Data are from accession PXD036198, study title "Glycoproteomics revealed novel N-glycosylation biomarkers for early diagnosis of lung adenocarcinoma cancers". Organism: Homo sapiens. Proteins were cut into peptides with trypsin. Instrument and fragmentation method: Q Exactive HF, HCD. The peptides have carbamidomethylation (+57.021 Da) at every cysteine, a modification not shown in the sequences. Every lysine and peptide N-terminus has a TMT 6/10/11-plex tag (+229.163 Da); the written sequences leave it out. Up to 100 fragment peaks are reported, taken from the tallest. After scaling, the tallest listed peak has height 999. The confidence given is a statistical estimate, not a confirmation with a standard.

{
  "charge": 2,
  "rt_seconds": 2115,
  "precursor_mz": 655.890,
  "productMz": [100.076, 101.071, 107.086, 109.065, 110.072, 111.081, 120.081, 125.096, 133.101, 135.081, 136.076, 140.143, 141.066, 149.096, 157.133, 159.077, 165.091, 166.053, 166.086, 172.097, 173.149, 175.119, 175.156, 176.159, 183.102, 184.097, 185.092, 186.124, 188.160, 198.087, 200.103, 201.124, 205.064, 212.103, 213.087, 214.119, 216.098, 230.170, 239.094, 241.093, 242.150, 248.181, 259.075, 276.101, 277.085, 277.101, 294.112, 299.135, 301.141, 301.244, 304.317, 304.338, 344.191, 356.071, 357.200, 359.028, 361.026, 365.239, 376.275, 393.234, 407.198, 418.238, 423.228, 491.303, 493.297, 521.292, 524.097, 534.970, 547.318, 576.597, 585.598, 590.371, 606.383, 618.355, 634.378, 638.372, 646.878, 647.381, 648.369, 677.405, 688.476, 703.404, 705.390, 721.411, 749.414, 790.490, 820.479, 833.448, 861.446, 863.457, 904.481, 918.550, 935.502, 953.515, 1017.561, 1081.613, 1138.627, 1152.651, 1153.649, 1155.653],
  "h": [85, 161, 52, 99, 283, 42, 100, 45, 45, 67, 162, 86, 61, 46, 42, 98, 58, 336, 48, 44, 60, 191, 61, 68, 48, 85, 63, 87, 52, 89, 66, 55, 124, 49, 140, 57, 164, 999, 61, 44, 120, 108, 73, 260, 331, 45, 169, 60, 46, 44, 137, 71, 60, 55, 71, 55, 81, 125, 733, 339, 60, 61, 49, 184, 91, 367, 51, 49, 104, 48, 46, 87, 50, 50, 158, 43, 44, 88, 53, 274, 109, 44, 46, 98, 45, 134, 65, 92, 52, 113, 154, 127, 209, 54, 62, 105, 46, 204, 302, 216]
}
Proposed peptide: YQISVN[Deamidated]K
How sure: confident, 99%
Other candidates: none close
Modifications: deamidation on N6
Theoretical neutral mass: 1309.7647 Da
Taxon: Homo sapiens
Labelled peaks: whole tag at 230.17, y1 at 376.28, b2 at 521.29, b1 at 393.23, y4 at 677.41, b6 at 935.50, y2 at 491.30, imm Y at 136.08, imm Q at 101.07, b3 at 634.38, y5 at 790.49, y6 at 918.55, a1 at 365.24, b4 at 721.41, a2 at 493.30, prec-NH3++ at 647.38, y3 at 590.37, b5 at 820.48, a3 at 606.38, prec-H2O++ at 646.88, b4-H2O at 703.40